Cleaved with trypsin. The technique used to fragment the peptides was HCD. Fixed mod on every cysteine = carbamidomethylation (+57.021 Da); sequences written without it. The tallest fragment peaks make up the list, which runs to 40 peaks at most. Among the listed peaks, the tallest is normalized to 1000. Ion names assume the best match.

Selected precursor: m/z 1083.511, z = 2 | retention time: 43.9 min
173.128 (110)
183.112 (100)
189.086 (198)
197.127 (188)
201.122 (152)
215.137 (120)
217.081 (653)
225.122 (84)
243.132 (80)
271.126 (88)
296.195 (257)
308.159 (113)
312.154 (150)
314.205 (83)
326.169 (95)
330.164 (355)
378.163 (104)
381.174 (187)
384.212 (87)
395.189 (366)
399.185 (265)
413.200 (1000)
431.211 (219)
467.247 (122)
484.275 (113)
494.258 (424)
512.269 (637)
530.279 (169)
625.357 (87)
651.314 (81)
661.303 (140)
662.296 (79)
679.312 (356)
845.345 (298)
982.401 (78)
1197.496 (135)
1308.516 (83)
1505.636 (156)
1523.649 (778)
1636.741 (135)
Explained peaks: 173.128 -> internal TV-CO; 183.112 -> internal TV-H2O; 189.086 -> a(2); 197.127 -> internal LT-H2O; 201.122 -> internal TV; 215.137 -> internal LT; 217.081 -> b(2); 225.122 -> internal EL-H2O; 243.132 -> internal EL; 296.195 -> internal LTV-H2O; 312.154 -> b(3)-H2O; 314.205 -> internal LTV; 330.164 -> b(3); 413.200 -> b(4)-H2O; 431.211 -> b(4); 512.269 -> b(5)-H2O; 530.279 -> b(5); 625.357 -> b(6)-H2O; 845.345 -> y(7); 982.401 -> y(8); 1197.496 -> y(11); 1308.516 -> y(12)-NH3; 1505.636 -> y(14)-H2O; 1523.649 -> y(14); 1636.741 -> y(15)
Rank 1: SELTVIPTQGGTHPTFSCSF
Assignment confidence: highly likely, 90%
Lower-ranked matches: n/a
Mods: only the fixed ones
Molecular formula: C95H144N24O32S
Backbone bonds with an ion: 8 of 19
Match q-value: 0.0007
Neutral mass: 2165.007 Da
Specificity: one end was not made by the enzyme